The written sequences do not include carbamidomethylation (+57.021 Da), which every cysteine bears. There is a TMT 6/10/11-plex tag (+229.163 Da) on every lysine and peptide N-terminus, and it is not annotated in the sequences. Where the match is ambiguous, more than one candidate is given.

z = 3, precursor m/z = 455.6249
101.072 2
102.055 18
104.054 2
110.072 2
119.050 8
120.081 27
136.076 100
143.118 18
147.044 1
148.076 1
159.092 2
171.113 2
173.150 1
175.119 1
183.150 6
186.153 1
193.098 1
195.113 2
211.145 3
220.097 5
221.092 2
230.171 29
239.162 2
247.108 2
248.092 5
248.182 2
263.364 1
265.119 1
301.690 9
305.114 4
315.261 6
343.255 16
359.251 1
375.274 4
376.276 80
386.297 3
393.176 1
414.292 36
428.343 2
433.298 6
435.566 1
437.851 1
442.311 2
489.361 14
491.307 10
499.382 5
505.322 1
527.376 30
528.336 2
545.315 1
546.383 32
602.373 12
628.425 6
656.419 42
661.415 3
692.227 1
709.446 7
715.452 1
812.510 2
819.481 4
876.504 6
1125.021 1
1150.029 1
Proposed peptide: LALEYGIK (confidence 99%)
Molecular formula: C59[13C]8H111N11[15N]2O16
Calculated mass: 1363.8481 Da
Share of listed intensity explained: 77%
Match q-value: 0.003
Species: Oreochromis niloticus
Neutral mass: 1363.853 Da
Residues whose order the peaks leave open: none
Fragment ions: {"y1": 376.276, "y2": 489.361, "y3": 546.383, "y4": 709.446, "b1": 343.255, "b2": 414.292, "b3": 527.376, "b4": 656.419, "b5": 819.481, "b6": 876.504, "y1-NH3": 359.251, "a1": 315.261, "a2": 386.297, "a3": 499.382, "a4": 628.425, "internal GI-CO": 143.118, "internal GI": 171.113, "internal YG-CO": 193.098, "internal YG": 221.092, "imm. E": 102.055, "imm. Y": 136.076, "tag ion": 230.171}

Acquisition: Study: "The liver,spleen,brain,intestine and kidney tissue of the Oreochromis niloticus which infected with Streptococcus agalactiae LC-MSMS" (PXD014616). Source species: Oreochromis niloticus niloticus. Nile tilapia were infected with a virulent Streptococcus agalactiae strain (HN016) or its attenuated passage-derived strain (YM001), alongside uninfected controls, to study how the pathogen causes acute meningitis. Host tissues were analysed by TMT-labelled quantitative proteomics with high-pH peptide fractionation. The sample: fraction: 5. Cleavage enzyme: trypsin. MS instrument: Q Exactive | fragmentation: HCD.